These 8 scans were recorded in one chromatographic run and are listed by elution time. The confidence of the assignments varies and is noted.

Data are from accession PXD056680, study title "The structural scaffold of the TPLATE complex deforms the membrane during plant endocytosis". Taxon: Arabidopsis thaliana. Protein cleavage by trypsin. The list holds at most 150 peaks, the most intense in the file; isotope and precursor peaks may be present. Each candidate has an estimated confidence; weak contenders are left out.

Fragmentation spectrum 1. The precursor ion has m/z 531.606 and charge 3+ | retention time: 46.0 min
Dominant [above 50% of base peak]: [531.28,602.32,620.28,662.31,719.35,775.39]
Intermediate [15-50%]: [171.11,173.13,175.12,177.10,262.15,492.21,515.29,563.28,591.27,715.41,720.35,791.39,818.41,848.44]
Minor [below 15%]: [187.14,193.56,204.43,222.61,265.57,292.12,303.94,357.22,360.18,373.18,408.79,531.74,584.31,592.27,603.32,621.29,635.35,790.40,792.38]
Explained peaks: y1 = 175.12, y2 = 262.15, y4 = 492.21, y5 = 591.27, y6 = 662.31, y7 = 775.39, b4 = 620.28, b5 = 719.35, b5++ = 360.18, b6 = 818.41, int AV = 171.11, y5 13C = 592.27, b5 13C = 720.35
Potential peptides: {"(+57.02)-RDYQVVIAVDDSR": "65%", "RD(+57.02)YQVVIAVDDSR": "5%"}
Localization is not certain.

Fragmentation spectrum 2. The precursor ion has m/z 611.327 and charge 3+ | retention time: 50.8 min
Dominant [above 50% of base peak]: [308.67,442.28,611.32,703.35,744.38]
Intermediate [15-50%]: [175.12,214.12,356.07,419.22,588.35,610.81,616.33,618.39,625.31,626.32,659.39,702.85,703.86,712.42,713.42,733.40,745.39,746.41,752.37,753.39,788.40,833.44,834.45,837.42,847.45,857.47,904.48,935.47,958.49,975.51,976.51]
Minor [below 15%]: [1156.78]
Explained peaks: y6 = 618.39, y7 = 733.40, y8 = 847.45, y9 = 975.51, b5 = 616.33, b5++ = 308.67, b6 = 744.38, b7 = 857.47, y9-NH3 = 958.49, b6 13C = 745.39, y9 13C = 976.51
Potential peptides: {"(+43.01)-RATLMQIQNDTISVAK": "25%"}

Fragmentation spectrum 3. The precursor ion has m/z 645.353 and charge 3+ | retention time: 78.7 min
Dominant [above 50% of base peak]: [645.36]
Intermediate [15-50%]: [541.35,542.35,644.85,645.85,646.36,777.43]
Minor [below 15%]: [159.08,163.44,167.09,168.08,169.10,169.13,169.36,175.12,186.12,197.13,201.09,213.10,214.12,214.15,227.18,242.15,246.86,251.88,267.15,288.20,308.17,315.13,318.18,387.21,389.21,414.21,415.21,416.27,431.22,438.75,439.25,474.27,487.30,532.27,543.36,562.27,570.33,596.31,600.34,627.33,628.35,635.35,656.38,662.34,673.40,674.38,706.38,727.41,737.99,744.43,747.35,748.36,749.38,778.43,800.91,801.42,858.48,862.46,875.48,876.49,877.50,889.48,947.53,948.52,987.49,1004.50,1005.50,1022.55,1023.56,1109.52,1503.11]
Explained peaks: y1 = 175.12, y2 = 288.20, y4 = 416.27, y5 = 487.30, y8 = 744.43, y9 = 858.48, b2 = 308.17, b5 = 635.35, b5++ = 318.18, b6 = 706.38, b7 = 777.43, b7++ = 389.21, b8 = 876.49, b8++ = 438.75, b9 = 947.53, b9++ = 474.27, y6-H2O = 570.33, y7-NH3 = 628.35, y8-NH3 = 727.41, int VAA = 242.15, int AEN = 315.13, b7 13C = 778.43, b8 13C = 877.50
Potential peptides: {"LH(+57.02)VEVAAVAENVGTAGALR": "45%", "(+57.02)-LHVEVAAVAENVGTAGALR": "25%"}
Localization is not certain.

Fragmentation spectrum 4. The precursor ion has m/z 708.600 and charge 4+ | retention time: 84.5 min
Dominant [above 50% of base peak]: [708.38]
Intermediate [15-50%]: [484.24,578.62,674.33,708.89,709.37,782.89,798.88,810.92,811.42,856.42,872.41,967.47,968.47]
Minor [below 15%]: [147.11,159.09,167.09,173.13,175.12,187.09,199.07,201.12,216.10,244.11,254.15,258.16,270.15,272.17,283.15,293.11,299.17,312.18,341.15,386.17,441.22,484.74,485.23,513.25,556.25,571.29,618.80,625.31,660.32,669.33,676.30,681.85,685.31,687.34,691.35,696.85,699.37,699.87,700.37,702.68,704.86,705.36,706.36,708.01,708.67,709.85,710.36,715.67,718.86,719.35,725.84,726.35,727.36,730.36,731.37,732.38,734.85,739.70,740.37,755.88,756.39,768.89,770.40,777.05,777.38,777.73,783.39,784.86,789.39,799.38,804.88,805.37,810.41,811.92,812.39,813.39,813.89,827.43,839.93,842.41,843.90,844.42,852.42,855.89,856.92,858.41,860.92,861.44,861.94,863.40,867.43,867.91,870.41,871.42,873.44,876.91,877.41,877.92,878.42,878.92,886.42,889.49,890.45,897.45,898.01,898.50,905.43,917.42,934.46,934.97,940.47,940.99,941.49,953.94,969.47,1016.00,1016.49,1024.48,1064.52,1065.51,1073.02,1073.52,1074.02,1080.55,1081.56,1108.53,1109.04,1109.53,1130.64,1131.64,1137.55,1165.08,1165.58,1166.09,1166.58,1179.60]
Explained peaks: y1 = 175.12, y2 = 312.18, y3 = 441.22, y4 = 556.25, y5 = 669.33, y6 = 726.35, y8 = 870.41, y9 = 967.47, y9++ = 484.24, y10 = 1080.55, y12++ = 687.34, y13++ = 755.88, y15++ = 877.92, y16++ = 934.46, y17++ = 1016.00, y18++ = 1073.02, y18+++ = 715.67, y19++ = 1108.53, y20++ = 1165.08, y20+++ = 777.05, b2 = 216.10, b19+++ = 702.68, b24+++ = 886.42, y14-NH3++ = 804.88, y18-NH3++ = 1064.52, b2-NH3 = 199.07, b4-H2O = 386.17, b15-H2O++ = 867.43, b15-NH3++ = 867.91, b20-NH3++ = 1073.52, int LAN = 299.17, y9++ 13C = 484.74, y13++ 13C = 756.39, y20+++ 13C = 777.38, y20+++ 13C2 = 777.73, y8 13C = 871.42, y15++ 13C = 878.42, y15++ 13C2 = 878.92, y16++ 13C = 934.97, y9 13C = 968.47, y9 13C2 = 969.47, b20-NH3++ 13C = 1074.02, y10 13C = 1081.56, y19++ 13C = 1109.04, y20++ 13C = 1165.58, y20++ 13C2 = 1166.09, y20++ 13C3 = 1166.58
Potential peptides: {"TNSTVLANYIEDHH(+57.02)VLPGSGIDEHR": "50%", "TNSTVLANYIEDH(+57.02)HVLPGSGIDEHR": "20%"}
Localization is not certain.

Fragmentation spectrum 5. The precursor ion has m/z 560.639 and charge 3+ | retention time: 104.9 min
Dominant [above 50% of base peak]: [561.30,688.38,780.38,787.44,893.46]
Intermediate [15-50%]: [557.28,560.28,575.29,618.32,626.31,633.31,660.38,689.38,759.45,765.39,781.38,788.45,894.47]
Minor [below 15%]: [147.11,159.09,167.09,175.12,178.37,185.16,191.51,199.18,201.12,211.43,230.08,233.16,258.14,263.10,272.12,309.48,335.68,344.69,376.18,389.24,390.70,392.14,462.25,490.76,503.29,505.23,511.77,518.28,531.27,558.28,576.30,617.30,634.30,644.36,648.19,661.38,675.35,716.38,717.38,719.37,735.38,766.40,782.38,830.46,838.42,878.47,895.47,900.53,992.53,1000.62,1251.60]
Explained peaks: y1 = 147.11, y3 = 389.24, y4 = 518.28, y5 = 633.31, y6 = 780.38, y6++ = 390.70, y7 = 893.46, y8 = 992.53, b4 = 575.29, b5 = 688.38, b5++ = 344.69, b6 = 787.44, b7 = 900.53, y2-H2O = 258.14, b4-H2O = 557.28, b5-H2O++ = 335.68, a5 = 660.38, a6 = 759.45, int FD = 263.10, int LFD = 376.18, int FDE = 392.14, int LFDE = 505.23, b4-H2O 13C = 558.28, b4 13C = 576.30, a5 13C = 661.38, b5 13C = 689.38, y6 13C = 781.38, y6 13C2 = 782.38, b6 13C = 788.45, y7 13C = 894.47, y7 13C2 = 895.47
Potential peptides: {"(+57.02)-RPYTLVLFDEIEK": "70%"}

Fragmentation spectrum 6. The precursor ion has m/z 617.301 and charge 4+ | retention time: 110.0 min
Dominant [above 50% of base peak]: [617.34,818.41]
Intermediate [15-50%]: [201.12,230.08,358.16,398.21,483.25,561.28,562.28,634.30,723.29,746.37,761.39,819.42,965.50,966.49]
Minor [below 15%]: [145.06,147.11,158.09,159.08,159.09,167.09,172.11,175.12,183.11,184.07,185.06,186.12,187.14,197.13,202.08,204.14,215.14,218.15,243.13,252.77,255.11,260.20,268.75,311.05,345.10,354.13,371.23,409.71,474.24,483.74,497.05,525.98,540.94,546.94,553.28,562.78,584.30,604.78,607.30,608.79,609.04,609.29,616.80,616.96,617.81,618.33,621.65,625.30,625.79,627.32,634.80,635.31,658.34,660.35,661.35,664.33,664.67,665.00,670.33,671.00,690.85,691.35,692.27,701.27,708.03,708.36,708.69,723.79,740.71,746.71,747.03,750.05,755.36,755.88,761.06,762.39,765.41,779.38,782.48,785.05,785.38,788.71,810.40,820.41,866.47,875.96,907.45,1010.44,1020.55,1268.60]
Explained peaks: y1 = 147.11, y2 = 204.14, y3 = 398.21, y4 = 561.28, y5 = 660.35, y6 = 761.39, y7 = 818.41, y7++ = 409.71, y8++ = 483.25, y12++ = 634.30, y13++ = 690.85, y14++ = 755.36, y16++ = 875.96, y16+++ = 584.30, y17+++ = 627.32, y18+++ = 670.33, y19+++ = 708.03, y20+++ = 746.37, b2 = 230.08, b3 = 345.10, y2-H2O = 186.12, y8-H2O++ = 474.24, y10-H2O++ = 553.28, y12-H2O++ = 625.30, y12-NH3++ = 625.79, y15-H2O++ = 810.40, a2 = 202.08, int GS = 145.06, int GT = 159.08, int TV-H2O = 183.11, int TV = 201.12, int LE-CO = 215.14, int LE = 243.13, int DLE = 358.16, int ELK = 371.23, y12++ 13C = 634.80, y12++ 13C2 = 635.31, y13++ 13C = 691.35, y19+++ 13C = 708.36, y20+++ 13C = 746.71, y7 13C = 819.42
Potential peptides: {"NDDLEELKELGSGTFGTVYH(+57.02)GK": "90%"}
Theoretical neutral mass: 2465.1710 Da
Explained intensity: 44%
Bonds covered: 16 of 21

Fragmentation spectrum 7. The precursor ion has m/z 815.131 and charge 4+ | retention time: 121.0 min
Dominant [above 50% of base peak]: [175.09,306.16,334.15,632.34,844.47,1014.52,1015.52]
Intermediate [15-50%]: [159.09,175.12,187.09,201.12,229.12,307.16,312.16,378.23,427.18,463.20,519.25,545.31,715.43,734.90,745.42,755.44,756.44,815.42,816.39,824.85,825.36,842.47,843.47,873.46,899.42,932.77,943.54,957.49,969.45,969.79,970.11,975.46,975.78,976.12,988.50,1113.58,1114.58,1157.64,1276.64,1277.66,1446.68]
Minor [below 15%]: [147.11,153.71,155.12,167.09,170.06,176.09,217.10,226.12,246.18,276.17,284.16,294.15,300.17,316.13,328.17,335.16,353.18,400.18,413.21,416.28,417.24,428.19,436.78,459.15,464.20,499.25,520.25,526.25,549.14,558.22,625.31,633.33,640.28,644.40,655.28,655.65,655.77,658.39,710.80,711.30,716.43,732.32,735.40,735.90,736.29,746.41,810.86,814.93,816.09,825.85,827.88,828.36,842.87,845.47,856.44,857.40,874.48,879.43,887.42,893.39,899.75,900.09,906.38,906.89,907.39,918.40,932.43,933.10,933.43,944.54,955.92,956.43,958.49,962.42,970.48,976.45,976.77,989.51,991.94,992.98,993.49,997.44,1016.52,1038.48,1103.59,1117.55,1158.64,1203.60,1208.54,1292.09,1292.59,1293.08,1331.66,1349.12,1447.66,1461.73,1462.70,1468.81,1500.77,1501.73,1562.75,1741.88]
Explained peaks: y1 = 175.12, y3 = 417.24, y4 = 545.31, y5 = 658.39, y6 = 755.44, y6++ = 378.23, y7 = 842.47, y8 = 957.49, y9 = 1014.52, y10 = 1113.58, y11 = 1276.64, y13 = 1461.73, y14 = 1562.75, y18++ = 992.98, y22++ = 1292.09, y23+++ = 899.42, y24+++ = 932.43, y25++ = 1462.70, y25+++ = 975.46, b2 = 334.15, b3 = 463.20, b20++ = 1208.54, y9-NH3++ = 499.25, b15-H2O++ = 918.40, a2 = 306.16, parent-NH3++++ = 810.86, Imm-W = 159.09, a2 13C = 307.16, b2 13C = 335.16, b3 13C = 464.20, y6 13C = 756.44, y7 13C = 843.47, y23+++ 13C = 899.75, y23+++ 13C2 = 900.09, y8 13C = 958.49, y25+++ 13C = 975.78, y25+++ 13C2 = 976.12, y25+++ 13C3 = 976.45, y18++ 13C = 993.49, y9 13C = 1015.52, y9 13C2 = 1016.52, y10 13C = 1114.58, y22++ 13C = 1292.59, y22++ 13C2 = 1293.08
Potential peptides: {"FWEVIC(+57.02)DEH(+57.02)GIDHTGQYVGDSPLQLER": "40%", "FWEVIC(+57.02)DEHGIDH(+57.02)TGQYVGDSPLQLER": "20%", "FWEVIC(+57.02)DE(+57.02)HGIDHTGQYVGDSPLQLER": "10%"}
Localization is not certain.

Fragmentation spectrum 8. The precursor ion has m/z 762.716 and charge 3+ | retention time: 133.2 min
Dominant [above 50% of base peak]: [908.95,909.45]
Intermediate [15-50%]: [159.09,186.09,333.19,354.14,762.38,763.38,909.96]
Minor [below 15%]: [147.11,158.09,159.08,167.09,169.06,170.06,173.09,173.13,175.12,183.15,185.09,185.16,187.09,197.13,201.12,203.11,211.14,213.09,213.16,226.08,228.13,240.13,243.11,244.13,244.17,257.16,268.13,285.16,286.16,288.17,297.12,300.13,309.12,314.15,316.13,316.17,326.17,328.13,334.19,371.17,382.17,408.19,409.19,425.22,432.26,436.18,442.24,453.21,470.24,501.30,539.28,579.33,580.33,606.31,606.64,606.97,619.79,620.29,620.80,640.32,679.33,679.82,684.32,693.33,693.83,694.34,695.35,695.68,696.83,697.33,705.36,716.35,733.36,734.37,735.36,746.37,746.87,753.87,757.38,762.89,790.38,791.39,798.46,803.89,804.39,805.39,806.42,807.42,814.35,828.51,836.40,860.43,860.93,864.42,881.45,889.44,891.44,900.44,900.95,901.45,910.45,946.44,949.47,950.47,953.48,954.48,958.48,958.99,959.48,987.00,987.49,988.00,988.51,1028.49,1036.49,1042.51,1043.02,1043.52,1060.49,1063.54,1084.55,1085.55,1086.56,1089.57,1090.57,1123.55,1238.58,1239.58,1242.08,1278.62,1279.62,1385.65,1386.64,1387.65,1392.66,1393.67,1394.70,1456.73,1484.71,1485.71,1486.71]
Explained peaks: y1 = 147.11, y2 = 333.19, y3 = 432.26, y4 = 579.33, y9 = 1084.55, y10 = 1278.62, y11 = 1392.66, y11++ = 696.83, y12++ = 746.37, y13++ = 803.89, y14++ = 860.43, y15++ = 908.95, y16++ = 958.48, y17++ = 987.00, b2 = 186.09, b3 = 314.15, b4 = 371.17, b5 = 470.24, y2-NH3 = 316.17, y15-NH3++ = 900.44, y16-H2O++ = 949.47, y18-NH3++ = 1042.51, b2-NH3 = 169.06, b3-NH3 = 297.12, b4-NH3 = 354.14, b5-NH3 = 453.21, a2 = 158.09, a5 = 442.24, int QGV = 285.16, int NQG = 300.13, int PID = 326.17, int PIDVNH(+57.02) = 733.36, Imm-W = 159.09, y2 13C = 334.19, y4 13C = 580.33, y11++ 13C = 697.33, y12++ 13C = 746.87, y13++ 13C = 804.39, y14++ 13C = 860.93, y15-NH3++ 13C = 900.95, y15-NH3++ 13C2 = 901.45, y15++ 13C = 909.45, y15++ 13C2 = 909.96, y15++ 13C3 = 910.45, y16++ 13C = 958.99, y17++ 13C = 987.49, y17++ 13C2 = 988.00, y18-NH3++ 13C = 1043.02, y18-NH3++ 13C2 = 1043.52, y9 13C = 1085.55, y9 13C2 = 1086.56, y10 13C = 1279.62, y11 13C = 1393.67
Potential peptides: {"ANQGVPIDVNH(+57.02)GFSVDFVWK": "45%", "ANQGVPIDVNHGFSVD(+57.02)FVWK": "25%"}
Localization is not certain.